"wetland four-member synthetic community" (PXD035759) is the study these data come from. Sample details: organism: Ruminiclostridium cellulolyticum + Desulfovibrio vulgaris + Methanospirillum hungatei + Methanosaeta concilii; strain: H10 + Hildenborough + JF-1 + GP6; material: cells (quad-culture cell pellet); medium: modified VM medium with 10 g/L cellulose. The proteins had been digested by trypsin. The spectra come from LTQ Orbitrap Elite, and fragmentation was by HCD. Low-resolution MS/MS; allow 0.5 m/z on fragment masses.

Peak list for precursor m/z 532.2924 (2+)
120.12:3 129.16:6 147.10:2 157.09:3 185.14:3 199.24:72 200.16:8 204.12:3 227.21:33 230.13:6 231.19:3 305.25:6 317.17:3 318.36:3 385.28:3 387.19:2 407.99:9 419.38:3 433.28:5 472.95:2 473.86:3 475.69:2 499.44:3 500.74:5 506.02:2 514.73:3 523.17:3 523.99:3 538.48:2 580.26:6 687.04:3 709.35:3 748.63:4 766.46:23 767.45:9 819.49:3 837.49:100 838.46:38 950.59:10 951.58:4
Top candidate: LLAGEFQGTK (99%)
Mass error: -0.7 ppm
Intensity explained: 81%
Backbone bonds with an ion: 8 of 9
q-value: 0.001
Protein: Pirin domain protein (Ccel_2756, B8I7I9)
Residues: 152-161
Organism: Ruminiclostridium cellulolyticum
Observed mass: 1062.570 Da
Order not shown by the fragments: G8-T9
Annotated peaks: 120.12 F immonium, 129.16 y1-18, 147.10 y1, 199.24 a2, 227.21 b2, 230.13 y2-18, 305.25 y3, 419.38 y8(2+), 433.28 y4, 580.26 y5, 709.35 y6, 766.46 y7, 767.45 y7 isotope, 819.49 y8-18, 837.49 y8, 838.46 y8 isotope, 950.59 y9, 951.58 y9 isotope